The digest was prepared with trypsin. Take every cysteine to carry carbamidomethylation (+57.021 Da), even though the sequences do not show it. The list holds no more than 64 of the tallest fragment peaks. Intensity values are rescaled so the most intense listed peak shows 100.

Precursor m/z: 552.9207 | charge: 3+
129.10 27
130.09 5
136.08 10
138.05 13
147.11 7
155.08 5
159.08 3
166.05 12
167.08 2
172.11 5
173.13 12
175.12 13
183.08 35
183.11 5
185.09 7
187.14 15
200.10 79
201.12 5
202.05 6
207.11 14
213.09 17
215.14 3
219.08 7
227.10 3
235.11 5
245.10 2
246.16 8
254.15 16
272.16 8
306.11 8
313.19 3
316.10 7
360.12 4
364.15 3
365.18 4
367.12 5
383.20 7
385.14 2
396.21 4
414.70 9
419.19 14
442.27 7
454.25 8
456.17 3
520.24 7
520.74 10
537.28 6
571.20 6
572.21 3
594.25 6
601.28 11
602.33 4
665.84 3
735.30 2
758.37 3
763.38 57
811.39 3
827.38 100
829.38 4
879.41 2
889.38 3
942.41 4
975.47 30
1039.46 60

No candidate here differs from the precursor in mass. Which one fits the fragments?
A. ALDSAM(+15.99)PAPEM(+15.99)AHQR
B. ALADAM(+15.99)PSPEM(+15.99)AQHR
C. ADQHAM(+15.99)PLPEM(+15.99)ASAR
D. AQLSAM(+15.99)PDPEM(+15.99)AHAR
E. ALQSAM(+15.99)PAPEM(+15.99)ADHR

Option D: AQLSAM(+15.99)PDPEM(+15.99)AHAR. Matched b and y ions by option: 1 for A, 1 for B, 2 for C, 10 for D and 5 for E.

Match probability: 99%
Peak assignments:
m/z 175.12: y1
m/z 246.16: y2
m/z 454.25: y4
m/z 601.28: y5
m/z 827.38: y7
m/z 942.41: y8
m/z 1039.46: y9
m/z 520.24: y9++
m/z 200.10: b2
m/z 313.19: b3
m/z 763.38: y7-CH4SO
m/z 975.47: y9-CH4SO
m/z 183.08: b2-NH3
m/z 172.11: a2
m/z 159.08: internal SA
m/z 173.13: internal LS-CO
m/z 183.11: internal LS-H2O
m/z 185.09: internal PD-CO
m/z 201.12: internal LS
m/z 213.09: internal PD
m/z 219.08: internal AM(+15.99)
m/z 227.10: internal PE
m/z 245.10: internal M(+15.99)P
m/z 254.15: internal LSA-H2O
m/z 272.16: internal LSA
m/z 306.11: internal SAM(+15.99)
m/z 360.12: internal M(+15.99)PD
m/z 419.19: internal LSAM(+15.99)